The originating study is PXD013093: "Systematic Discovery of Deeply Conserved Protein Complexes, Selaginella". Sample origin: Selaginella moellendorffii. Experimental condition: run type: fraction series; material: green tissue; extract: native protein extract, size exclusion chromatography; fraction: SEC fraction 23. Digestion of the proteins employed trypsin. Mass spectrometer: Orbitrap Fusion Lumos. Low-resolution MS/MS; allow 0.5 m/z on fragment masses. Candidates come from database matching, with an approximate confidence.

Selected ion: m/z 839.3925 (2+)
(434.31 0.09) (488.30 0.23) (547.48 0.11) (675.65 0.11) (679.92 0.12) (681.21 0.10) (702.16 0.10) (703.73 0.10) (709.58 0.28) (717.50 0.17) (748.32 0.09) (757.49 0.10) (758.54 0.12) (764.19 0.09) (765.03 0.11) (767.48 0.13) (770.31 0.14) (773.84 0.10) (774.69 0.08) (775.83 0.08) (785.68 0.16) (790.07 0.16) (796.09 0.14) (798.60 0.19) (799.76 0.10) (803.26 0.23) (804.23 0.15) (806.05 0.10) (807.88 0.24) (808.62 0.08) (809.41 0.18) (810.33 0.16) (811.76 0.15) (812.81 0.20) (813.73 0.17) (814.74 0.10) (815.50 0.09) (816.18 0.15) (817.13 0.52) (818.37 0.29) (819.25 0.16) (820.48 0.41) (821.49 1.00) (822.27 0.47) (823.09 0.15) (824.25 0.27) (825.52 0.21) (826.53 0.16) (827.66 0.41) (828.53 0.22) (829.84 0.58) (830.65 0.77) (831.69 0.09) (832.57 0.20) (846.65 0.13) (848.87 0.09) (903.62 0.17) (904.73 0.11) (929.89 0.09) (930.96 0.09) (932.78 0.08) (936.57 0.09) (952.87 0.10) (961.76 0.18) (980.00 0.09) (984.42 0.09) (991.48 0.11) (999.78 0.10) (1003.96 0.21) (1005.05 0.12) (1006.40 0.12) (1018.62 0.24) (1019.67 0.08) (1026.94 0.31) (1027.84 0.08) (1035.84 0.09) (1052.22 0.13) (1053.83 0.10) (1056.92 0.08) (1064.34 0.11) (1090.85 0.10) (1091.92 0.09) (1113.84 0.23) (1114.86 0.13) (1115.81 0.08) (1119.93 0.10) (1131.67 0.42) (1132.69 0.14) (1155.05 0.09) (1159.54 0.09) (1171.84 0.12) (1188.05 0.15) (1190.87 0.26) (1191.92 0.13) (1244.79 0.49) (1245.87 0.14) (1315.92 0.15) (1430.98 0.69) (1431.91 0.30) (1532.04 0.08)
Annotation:
mz,ion
434.31,y4
547.48,y5 +I
846.65,y7 +WI
961.76,y8 +D
1190.87,y10 +ND
488.30,b4
717.50,b6 +ND
832.57,b7 +D
1018.62,b8 +W
1131.67,b9 +I
1244.79,b10 +I
1315.92,b11 +A
1430.98,b12 +D
1532.04,b13 +T
830.65,precursor-H2O++
1019.67,b8 isotope
1132.69,b9 isotope
1191.92,y10 isotope
1245.87,b10 isotope
1431.91,b12 isotope
Hits:
  RDTDNDDWIIADTK	0.99
Modified residues: none
Calculated mass: 1676.7642 Da
Bond coverage: 9 of 13
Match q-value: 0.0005
From protein: Agglutinin domain-containing protein (SELMODRAFT_431850, D8TE00)
Protein positions: 55-68
Protein's organism: Selaginella moellendorffii
Observed mass: 1676.770 Da
Residues the ladder does not order: R1-D4, N5-D6